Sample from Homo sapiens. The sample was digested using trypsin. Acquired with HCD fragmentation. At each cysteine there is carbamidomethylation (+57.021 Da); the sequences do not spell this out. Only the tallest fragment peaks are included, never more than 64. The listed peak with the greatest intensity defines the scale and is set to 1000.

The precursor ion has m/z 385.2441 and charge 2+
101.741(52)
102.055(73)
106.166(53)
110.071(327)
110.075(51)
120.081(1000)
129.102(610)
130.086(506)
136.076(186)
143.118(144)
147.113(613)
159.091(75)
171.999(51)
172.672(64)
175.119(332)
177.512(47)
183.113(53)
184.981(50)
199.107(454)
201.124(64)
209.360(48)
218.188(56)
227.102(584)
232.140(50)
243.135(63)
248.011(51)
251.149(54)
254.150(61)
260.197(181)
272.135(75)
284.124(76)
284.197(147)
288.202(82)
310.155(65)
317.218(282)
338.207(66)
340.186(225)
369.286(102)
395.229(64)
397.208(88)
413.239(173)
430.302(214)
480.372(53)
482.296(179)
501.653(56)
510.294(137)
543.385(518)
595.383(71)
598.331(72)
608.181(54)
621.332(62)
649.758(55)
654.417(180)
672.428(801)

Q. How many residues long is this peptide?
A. 7 amino acid residues.

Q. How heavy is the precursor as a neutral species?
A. Applying (m/z − 1.00728) × 2 yields 768.474 Da.

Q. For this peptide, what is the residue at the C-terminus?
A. The residue is lysine (K).

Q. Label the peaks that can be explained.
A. 147.113 [y1], 260.197 [y2], 317.218 [y3], 430.302 [y4], 543.385 [y5], 672.428 [y6], 227.102 [b2], 340.186 [b3], 510.294 [b5], 129.102 [y1-H2O], 130.086 [y1-NH3], 654.417 [y6-H2O], 199.107 [a2], 482.296 [a5], 243.135 [internal EL], 284.197 [internal LLG], 413.239 [internal ELLG], 102.055 [Imm-E]

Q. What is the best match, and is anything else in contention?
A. PELLGIK (99%)

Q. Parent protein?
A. D-glutamate cyclase, mitochondrial (DGLUCY, Q7Z3D6), residues 197 to 203.

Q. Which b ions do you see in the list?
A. b2, b3 and b5.